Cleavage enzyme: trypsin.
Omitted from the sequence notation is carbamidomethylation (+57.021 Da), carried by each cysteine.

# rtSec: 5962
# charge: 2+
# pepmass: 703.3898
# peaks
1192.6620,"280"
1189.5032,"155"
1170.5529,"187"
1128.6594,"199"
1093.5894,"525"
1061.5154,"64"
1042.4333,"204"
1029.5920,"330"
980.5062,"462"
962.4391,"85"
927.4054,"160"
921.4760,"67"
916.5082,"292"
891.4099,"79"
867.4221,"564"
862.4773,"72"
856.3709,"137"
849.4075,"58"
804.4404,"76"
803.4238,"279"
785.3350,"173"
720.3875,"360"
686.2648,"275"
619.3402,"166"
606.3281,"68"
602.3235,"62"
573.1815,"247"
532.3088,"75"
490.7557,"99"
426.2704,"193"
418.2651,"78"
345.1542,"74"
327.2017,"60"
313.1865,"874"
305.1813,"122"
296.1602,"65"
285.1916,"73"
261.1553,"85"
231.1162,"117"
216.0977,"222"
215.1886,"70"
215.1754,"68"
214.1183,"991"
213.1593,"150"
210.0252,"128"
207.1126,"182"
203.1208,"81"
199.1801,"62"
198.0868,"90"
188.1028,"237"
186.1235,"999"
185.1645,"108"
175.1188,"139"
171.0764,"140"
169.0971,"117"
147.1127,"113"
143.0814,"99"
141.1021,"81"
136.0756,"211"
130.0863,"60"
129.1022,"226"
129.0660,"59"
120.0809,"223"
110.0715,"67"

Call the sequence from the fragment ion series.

Precursor m/z = 703.3898, charge = 2+, neutral mass = 1404.765 Da.

y series, C-terminal residue first, counted from water plus a proton (19.018):
y1 147.1127: +128.0949 = K
y3 305.1813: +158.0686 = maybe A + S, or G + T; order not shown
y4 418.2651: +113.0838 = L/I
y5 532.3088: +114.0437 = N
y6 619.3402: +87.0314 = S
y7 720.3875: +101.0473 = T
y8 867.4221: +147.0346 = M(+15.99)
y9 980.5062: +113.0841 = L/I
y10 1093.5894: +113.0832 = L/I
y11 1192.6620: +99.0726 = V
Whole peptide (MH+) minus the last y ion: 213.11 = maybe G + R, or N + V; order not shown

Beginning at a proton (1.007), read the b ions from the N-terminus:
b2 214.1183: +213.1110 = maybe G + R, or N + V; order not shown
b3 313.1865: +99.0682 = V
b4 426.2704: +113.0839 = L/I

Reading, N- to C-terminus: [gap 213.1110]VLLM(+15.99)TSNL[gap 158.0686]K (unresolved stretches are given as masses). Mass does not tell L from I, so L stands for either.

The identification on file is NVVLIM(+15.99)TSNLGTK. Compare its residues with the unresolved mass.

NV weighs 213.111, for the gap of 213.1110.
GT weighs 158.069, for the gap of 158.0686.
Its calculated mass is 1404.765 Da, and the precursor gives 1404.765.

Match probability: 99%
Fragment matches: {"129.1022": "y1-H2O+", "130.0863": "y1-NH3+", "147.1127": "y1+", "185.1645": "VL-CO internal", "186.1235": "a2+", "213.1593": "VL internal", "214.1183": "b2+", "285.1916": "a3+", "296.1602": "b3-NH3+", "305.1813": "y3+", "313.1865": "b3+", "418.2651": "y4+", "426.2704": "b4+", "490.7557": "y9++", "532.3088": "y5+", "619.3402": "y6+", "720.3875": "y7+", "803.4238": "y8-CH4SO+", "849.4075": "y8-H2O+", "867.4221": "y8+", "916.5082": "y9-CH4SO+", "980.5062": "y9+", "1029.5920": "y10-CH4SO+", "1093.5894": "y10+", "1128.6594": "y11-CH4SO+", "1192.6620": "y11+"}